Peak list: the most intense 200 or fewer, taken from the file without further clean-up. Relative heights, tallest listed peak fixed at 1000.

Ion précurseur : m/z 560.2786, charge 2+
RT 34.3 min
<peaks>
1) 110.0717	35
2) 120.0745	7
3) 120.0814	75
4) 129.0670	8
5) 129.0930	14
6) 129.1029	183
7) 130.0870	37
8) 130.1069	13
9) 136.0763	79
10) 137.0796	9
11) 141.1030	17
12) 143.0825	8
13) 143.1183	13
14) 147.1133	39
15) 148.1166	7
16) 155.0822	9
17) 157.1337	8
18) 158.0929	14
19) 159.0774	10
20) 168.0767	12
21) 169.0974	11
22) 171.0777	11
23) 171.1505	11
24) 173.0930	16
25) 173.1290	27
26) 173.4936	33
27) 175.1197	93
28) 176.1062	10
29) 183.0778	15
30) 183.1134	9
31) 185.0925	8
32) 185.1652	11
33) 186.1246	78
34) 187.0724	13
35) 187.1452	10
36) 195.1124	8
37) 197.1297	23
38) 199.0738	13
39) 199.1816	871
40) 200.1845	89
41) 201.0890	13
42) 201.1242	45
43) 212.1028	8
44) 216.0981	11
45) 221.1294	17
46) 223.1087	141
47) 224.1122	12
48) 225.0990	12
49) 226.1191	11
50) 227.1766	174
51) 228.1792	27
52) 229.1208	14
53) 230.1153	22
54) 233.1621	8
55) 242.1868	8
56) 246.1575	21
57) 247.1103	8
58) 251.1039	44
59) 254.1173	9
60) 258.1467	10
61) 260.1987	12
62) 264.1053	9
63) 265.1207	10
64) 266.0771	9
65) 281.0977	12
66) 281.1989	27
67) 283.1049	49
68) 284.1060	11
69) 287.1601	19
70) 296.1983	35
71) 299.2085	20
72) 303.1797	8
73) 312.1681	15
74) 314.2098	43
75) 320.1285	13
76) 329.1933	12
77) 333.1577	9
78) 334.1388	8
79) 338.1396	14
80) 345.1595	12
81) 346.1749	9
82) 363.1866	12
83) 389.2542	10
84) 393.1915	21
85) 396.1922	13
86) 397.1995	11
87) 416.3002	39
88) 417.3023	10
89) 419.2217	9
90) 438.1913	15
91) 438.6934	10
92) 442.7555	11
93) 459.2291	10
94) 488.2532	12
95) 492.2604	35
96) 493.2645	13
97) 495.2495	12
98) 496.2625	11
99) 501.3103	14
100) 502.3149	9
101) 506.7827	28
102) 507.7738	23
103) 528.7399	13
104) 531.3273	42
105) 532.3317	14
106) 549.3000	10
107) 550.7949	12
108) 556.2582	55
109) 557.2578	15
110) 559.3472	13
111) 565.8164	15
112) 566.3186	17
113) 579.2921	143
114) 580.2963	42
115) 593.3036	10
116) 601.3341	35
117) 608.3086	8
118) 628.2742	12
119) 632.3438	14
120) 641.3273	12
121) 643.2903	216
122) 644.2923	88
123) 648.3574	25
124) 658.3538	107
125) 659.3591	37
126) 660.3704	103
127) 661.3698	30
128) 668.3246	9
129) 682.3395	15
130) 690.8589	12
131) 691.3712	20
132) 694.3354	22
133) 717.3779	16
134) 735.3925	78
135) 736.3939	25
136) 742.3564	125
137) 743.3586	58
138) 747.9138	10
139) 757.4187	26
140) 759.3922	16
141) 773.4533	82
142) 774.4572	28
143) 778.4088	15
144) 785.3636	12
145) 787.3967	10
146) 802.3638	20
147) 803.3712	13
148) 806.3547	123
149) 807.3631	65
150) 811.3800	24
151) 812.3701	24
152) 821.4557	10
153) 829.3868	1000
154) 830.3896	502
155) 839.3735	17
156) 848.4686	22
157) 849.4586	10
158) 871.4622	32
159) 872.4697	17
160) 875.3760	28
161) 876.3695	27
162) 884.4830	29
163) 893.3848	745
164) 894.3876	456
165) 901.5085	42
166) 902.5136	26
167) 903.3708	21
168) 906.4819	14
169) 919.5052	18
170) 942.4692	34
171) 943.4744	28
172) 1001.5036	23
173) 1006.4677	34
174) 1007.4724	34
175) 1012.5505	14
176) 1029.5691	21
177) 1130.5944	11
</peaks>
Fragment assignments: y1 175.1197; y2 246.1575; y3 393.1915; y4 556.2582; y5 643.2903; y6 806.3547; y7 893.3848; y8 1006.4677; b2 227.1766; b3 314.2098; y1-NH3 158.0929; y3-CH4SO 329.1933; y4-CH4SO 492.2604; y5-CH4SO 579.2921; y6-CH4SO 742.3564; y7-CH4SO 829.3868; y7-H2O 875.3760; y7-H2O(2+) 438.1913; y8-CH4SO 942.4692; b3-H2O 296.1983; a2 199.1816; int. IS-CO 173.1290; int. IS-H2O 183.1134; int. IS 201.1242; int. SY-CO 223.1087; int. SY 251.1039; immonium Y 136.0763; immonium Y iso1 137.0796; a2 iso1 200.1845; int. SY-CO iso1 224.1122; b2 iso1 228.1792; y7-H2O(2+) iso1 438.6934; y4-CH4SO iso1 493.2645; y4 iso1 557.2578; y5-CH4SO iso1 580.2963; y5 iso1 644.2923; y6-CH4SO iso1 743.3586; y6 iso1 807.3631; y7-CH4SO iso1 830.3896; y7 iso1 894.3876; y8-CH4SO iso1 943.4744; y8 iso1 1007.4724
Candidate: LISYSYM(ox)AR
Est. probability: 99%
Alternative assignments: none
Monoisotopic mass: 1118.5430 Da
Precursor mass error: -0.3 ppm
Bond coverage: 8 of 8
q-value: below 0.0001
Neutral mass: 1118.543 Da
Another precursor seems to contribute: GKLSYTQQLEDLKR, charge 3, m/z 560.31; its peaks: b2 186.1246; b3 299.2085; y3 416.3002; y4 531.3273; y5 660.3704; y6 773.4533; b7 778.4088; y8 1029.5691

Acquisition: The sample was sourced from Sus scrofa. Sample conditions: material: vocal fold; treatment: decellularized. Digested with trypsin. The instrument used was Orbitrap Fusion.